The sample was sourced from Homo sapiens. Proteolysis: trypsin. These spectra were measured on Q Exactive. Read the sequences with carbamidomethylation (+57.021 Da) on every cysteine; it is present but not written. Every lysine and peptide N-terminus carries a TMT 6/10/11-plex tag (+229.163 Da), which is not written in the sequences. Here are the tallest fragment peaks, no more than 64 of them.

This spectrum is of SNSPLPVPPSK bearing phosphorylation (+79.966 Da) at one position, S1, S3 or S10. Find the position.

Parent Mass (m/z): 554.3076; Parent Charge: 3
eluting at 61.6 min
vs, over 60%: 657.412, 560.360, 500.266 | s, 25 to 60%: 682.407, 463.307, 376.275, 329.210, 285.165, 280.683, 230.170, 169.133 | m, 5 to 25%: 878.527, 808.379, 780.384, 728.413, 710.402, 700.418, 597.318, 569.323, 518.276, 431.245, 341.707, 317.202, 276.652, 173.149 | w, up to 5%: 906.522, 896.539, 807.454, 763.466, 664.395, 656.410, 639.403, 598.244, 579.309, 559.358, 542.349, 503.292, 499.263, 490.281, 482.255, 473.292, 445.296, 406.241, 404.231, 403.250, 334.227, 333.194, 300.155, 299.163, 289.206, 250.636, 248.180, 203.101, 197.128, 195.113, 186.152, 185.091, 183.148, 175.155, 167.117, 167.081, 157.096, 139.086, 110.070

It is on S3, making the peptide SNS(ph)PLPVPPSK. b1 at 317.202 and b2 at 431.245 will fit S3 but will not fit S1. Putting the modification on S3 matches y2 at 463.307, y3 at 560.360 and y4 at 657.412; putting it on S10 does not.

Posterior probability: 0.99
Ions assigned: internal PS-CO 157.096 | internal PS-H2O 167.081 | internal PP-CO 167.117 | internal PV-CO 169.133 | internal PS 185.091 | internal PP 195.113 | internal PV 197.128 | cleaved tag 230.170 | y3++ 280.683 | a1 289.206 | b1 317.202 | y4++ 329.210 | y1 376.275 | a2 403.250 | b2 431.245 | y2-H2O 445.296 | y2 463.307 | b3-H3PO4 500.266 | y3-H2O 542.349 | y3 560.360 | b4-H3PO4 597.318 | b3 598.244 | y4-H2O 639.403 | y4 657.412 | b5-H3PO4 710.402 | a5 780.384 | b6-H3PO4 807.454 | b5 808.379 | b7-H3PO4 906.522